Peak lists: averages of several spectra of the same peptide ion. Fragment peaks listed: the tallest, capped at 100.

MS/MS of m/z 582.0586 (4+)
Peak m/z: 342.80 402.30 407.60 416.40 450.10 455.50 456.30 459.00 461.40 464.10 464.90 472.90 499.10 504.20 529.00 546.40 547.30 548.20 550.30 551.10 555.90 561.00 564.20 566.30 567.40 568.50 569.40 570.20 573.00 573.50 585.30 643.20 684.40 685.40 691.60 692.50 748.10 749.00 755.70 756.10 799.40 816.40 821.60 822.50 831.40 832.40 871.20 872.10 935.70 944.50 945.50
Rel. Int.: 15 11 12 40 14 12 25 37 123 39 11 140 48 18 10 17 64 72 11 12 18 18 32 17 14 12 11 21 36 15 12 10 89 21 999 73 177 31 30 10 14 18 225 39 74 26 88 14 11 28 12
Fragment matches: 416.40 b7++; 456.30 b4; 461.40 y12+++; 472.90 b8++; 499.10 y13+++; 548.20 y14+++; 684.40 b6; 685.40 b6 M+1; 691.60 y12++; 748.10 y13++; 821.60 y14++; 831.40 b7; 832.40 b7 M+1; 871.20 y15++; 944.50 b8; 945.50 b8 M+1
Possible peptides: {"KNNVEVFLPVDFVTADKFDK": "strong"}
Formula: C108H165N25O32
Monoisotopic mass: 2324.2052 Da
Intensity explained: 75%
Cleavages seen: 5 of 19
From protein: Phosphoglycerate kinase (pgk1, O60101)
Location: 272-291
Protein's organism: Schizosaccharomyces pombe
Residues whose order the peaks leave open: K1-V4, P9-K20

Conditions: Source organism: Schizosaccharomyces pombe. Acquired with CID fragmentation. The fragment scans are low resolution (about ±0.5 m/z).